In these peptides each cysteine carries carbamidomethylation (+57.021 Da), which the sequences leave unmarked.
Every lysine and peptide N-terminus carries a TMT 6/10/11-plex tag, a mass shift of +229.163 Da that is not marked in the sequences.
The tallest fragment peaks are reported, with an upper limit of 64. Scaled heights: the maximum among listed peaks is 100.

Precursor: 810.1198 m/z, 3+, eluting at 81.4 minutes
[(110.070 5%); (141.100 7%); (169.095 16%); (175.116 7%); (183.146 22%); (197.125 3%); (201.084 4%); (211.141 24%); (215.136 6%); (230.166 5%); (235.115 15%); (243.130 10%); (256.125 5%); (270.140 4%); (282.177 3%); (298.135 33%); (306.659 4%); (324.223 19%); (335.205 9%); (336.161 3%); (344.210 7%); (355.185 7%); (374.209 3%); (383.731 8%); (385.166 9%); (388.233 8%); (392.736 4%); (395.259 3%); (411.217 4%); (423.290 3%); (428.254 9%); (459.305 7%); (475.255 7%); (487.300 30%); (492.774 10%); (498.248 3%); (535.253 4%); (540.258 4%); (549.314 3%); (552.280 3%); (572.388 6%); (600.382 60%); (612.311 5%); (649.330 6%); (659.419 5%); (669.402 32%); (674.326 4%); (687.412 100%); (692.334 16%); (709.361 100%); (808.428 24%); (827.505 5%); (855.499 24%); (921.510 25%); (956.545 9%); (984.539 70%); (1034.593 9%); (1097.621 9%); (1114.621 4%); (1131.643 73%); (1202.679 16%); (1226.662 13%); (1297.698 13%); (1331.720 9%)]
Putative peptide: GTVISPAELEAPILVPHTAQR
Match probability: 99%
Formula: C106[13C]4H183N28[15N]O32; Calculated monoisotopic mass: 2427.3688 Da; Precursor mass error: -12.9 ppm; Share of listed intensity explained: 93%; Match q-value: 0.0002; Organism: Mus musculus; Order not shown by the fragments: G1-T2, P6-A7, A19-Q20
What each peak is: 687.412: b5; 709.361: y6; 1131.643: y10; 984.539: b8; 600.382: b4; 298.135: internal PAE; 669.402: b5-H2O; 487.300: b3; 921.510: y8; 855.499: b7; 808.428: y7; 211.141: internal PI; 183.146: internal PI-CO; 324.223: internal PIL; 169.095: internal PA; 1202.679: y11; 692.334: y6-NH3; 235.115: internal PH; 1226.662: b10; 1297.698: b11; 243.130: internal EL; 1331.720: y12; 385.166: internal SPAE; 1097.621: b9; 1034.593: y9; 956.545: a8; 388.233: b2; 475.255: y4; 141.100: internal PA-CO; 175.116: y1; 355.185: y6++; 459.305: a3; 572.388: a4; 215.136: internal EL-CO; 256.125: internal SPA; 659.419: a5; 230.166: intact tag; 827.505: a7; 612.311: y5; 110.070: immonium H; 540.258: internal PAELE; 1114.621: y10-NH3; 201.084: internal AE; 411.217: internal PAEL; 535.253: internal PHTAQ; 306.659: y5++; 374.209: y3; 197.125: internal VP; 282.177: internal API; 336.161: internal PHT; 395.259: internal APIL; 423.290: internal PILV

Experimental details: Source species: Mus musculus. Sample conditions: run type: fraction series; material: striatum; mixed conditions: vehicle + L-dopa and sitagliptin + L-dopa; fraction: fraction 03. Proteins were cut into peptides with trypsin. Instrument used: Orbitrap Exploris 240. Fragmentation used: HCD.